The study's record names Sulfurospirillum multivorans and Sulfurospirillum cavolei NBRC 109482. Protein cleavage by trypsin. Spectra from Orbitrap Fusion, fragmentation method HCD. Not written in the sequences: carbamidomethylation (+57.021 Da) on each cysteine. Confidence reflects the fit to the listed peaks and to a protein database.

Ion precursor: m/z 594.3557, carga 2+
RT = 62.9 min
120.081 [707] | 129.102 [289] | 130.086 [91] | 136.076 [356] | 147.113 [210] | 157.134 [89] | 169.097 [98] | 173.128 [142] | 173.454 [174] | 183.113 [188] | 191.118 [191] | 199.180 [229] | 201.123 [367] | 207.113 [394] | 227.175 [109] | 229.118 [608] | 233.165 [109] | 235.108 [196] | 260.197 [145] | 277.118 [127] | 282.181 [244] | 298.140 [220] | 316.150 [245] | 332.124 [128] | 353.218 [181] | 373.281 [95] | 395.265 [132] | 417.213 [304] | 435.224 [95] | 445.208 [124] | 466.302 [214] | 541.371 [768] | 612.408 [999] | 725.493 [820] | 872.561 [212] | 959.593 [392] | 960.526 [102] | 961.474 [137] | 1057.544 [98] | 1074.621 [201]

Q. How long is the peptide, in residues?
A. Number of residues: 11.

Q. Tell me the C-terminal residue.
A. That is lysine (K).

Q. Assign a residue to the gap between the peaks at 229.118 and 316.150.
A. A gap of 87.032 fits serine (S), residue mass 87.032.

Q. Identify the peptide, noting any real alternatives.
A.
1. LDSFIAPALIK (confidence 0.99)

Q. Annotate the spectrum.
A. 120.08 = immonium F, 129.10 = y1-H2O, 130.09 = y1-NH3, 147.11 = y1, 169.10 = internal AP, 199.18 = internal LI-CO, 201.12 = a2, 207.11 = internal SF-CO, 227.18 = internal LI, 229.12 = b2, 235.11 = internal SF, 260.20 = y2, 282.18 = internal IAP, 298.14 = b3-H2O, 316.15 = b3, 353.22 = internal IAPA, 373.28 = y3, 395.27 = internal PALI, 445.21 = b4-H2O, 541.37 = y5, 612.41 = y6, 725.49 = y7, 872.56 = y8, 959.59 = y9, 1074.62 = y10

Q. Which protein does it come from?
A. Uncharacterized protein (SMUL_0607, A0AA86AL86, Sulfurospirillum multivorans), residues 93 to 103.

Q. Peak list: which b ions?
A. b2 and b3.